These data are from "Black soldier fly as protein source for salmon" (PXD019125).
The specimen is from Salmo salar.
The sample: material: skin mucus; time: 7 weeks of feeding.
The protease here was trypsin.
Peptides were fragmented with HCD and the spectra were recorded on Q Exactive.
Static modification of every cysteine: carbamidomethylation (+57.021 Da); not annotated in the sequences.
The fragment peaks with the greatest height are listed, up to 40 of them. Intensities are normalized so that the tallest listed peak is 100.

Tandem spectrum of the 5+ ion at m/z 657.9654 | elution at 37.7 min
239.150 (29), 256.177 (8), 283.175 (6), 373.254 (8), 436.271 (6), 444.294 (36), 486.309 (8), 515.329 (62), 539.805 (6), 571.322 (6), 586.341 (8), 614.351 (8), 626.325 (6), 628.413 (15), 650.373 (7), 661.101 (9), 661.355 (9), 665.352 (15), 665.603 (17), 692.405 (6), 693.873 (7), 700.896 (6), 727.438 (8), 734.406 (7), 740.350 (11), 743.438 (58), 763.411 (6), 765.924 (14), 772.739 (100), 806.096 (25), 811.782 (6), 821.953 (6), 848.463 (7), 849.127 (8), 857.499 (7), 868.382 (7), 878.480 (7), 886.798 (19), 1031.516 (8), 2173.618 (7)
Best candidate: VRPPLEQTRPLQDSADRLQDVKDIAAVVR
Certainty: 90%
Modifications: none
Chemical formula: C141H241N45O45
Calculated mass: 3284.7953 Da
Explained intensity: 64%
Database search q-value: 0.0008
Residues whose order the peaks leave open: V1-R2, P3-E6, Q7-D13, S14-Q19, V27-R29
Ions assigned: 239.150: b2-17, 256.177: b2, 373.254: y3, 436.271: y8^2, 444.294: y4, 515.329: y5, 628.413: y6, 692.405: b6, 734.406: b19^3, 743.438: y7, 765.924: b13^2, 772.739: b20^3, 848.463: b22^3, 878.480: y16^2, 886.798: b23^3